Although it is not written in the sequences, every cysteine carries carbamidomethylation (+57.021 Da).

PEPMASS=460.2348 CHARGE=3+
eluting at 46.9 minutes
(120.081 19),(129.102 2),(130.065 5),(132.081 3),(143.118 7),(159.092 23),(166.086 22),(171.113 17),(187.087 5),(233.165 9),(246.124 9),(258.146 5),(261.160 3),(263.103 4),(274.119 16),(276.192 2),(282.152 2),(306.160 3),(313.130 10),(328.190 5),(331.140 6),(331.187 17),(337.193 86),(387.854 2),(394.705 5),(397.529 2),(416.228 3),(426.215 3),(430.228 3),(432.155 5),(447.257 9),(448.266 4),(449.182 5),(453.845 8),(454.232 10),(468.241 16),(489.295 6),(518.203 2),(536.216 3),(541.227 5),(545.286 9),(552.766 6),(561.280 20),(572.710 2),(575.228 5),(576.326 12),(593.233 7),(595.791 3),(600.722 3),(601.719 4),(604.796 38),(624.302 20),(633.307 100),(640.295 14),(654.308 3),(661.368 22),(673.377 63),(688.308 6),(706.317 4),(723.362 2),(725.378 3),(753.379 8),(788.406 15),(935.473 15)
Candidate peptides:
1. LGSWFDPSWRK (confidence 0.99)
Calculated mass: 1377.6830 Da | Protein's organism: Homo sapiens | Measured neutral mass: 1377.683 Da | Stretches of unproven order: W9-K11
Matched peaks: 489.30 -> y3+, 576.33 -> y4+, 673.38 -> y5+, 337.19 -> y5++, 788.41 -> y6+, 394.71 -> y6++, 935.47 -> y7+, 468.24 -> y7++, 561.28 -> y8++, 604.80 -> y9++, 633.31 -> y10++, 171.11 -> b2+, 258.15 -> b3+, 706.32 -> b6+, 129.10 -> y1-H2O+, 328.19 -> y5-H2O++, 552.77 -> y8-NH3++, 595.79 -> y9-H2O++, 624.30 -> y10-H2O++, 426.22 -> b4-H2O+, 688.31 -> b6-H2O+, 143.12 -> a2+, 454.23 -> precursor-H2O+++, 246.12 -> internal SW-CO, 263.10 -> internal FD, 274.12 -> internal SW, 313.13 -> internal GSW-H2O, 331.14 -> internal GSW, 449.18 -> internal WFD, 536.22 -> internal SWFD, 120.08 -> imm F, 159.09 -> imm W

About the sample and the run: Sample source (organism): Homo sapiens. Proteins were cut into peptides with trypsin. Which fragmentation method? HCD.